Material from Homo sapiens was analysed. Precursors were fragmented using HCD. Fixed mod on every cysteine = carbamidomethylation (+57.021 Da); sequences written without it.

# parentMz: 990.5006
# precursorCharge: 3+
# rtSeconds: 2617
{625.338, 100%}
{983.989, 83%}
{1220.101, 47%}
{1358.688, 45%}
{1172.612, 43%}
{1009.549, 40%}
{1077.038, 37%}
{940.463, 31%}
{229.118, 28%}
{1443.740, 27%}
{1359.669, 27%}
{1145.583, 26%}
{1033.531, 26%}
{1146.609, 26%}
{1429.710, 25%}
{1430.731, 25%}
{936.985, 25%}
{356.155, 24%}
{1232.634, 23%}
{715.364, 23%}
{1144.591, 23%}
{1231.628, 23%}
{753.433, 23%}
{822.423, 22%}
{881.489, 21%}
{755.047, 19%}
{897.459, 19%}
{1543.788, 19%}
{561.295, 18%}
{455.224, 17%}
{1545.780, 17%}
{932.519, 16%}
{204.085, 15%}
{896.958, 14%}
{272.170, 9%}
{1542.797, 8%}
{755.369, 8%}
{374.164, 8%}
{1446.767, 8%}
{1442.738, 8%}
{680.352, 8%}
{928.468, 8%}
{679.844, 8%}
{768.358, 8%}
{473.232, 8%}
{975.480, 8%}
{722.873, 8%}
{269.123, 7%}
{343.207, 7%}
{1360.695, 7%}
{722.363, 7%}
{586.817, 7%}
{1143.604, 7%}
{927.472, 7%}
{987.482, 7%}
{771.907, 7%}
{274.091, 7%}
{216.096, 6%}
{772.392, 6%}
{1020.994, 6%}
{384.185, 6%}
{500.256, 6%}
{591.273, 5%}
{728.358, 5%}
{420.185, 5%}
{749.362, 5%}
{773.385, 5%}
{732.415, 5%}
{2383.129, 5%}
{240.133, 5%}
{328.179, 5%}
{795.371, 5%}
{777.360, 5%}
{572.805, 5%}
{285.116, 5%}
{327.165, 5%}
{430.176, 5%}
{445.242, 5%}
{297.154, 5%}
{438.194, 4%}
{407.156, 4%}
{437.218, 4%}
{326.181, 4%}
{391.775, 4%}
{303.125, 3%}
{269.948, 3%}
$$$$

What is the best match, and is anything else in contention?
1. TLSCRASQSVSSYLAWYQQKPGQAPR (fairly confident)

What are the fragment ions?
| m/z | ion |
|---|---|
| 272.170 | y2 |
| 297.154 | int QAP |
| 326.181 | y3-NH3 |
| 343.207 | y3 |
| 374.164 | int ASQS |
| 420.185 | int YQQ |
| 625.338 | y6 |
| 679.844 | y11^2 |
| 715.364 | y12^2 |
| 753.433 | y7 |
| 771.907 | y13^2 |
| 881.489 | y8 |
| 896.958 | y15^2 |
| 897.459 | y15^2 M+1 |
| 940.463 | y16^2 |
| 1009.549 | y9 |
| 1033.531 | y18^2 |
| 1172.612 | y10 |
| 1358.688 | y11 |
| 1429.710 | y12 |
| 1542.797 | y13 |

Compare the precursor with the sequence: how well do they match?
The calculated m/z comes out at 990.4944, for an error of +6.3 ppm.

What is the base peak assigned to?
m/z 625.338 = y6; the last 6 residues (PGQAPR), charge 1+.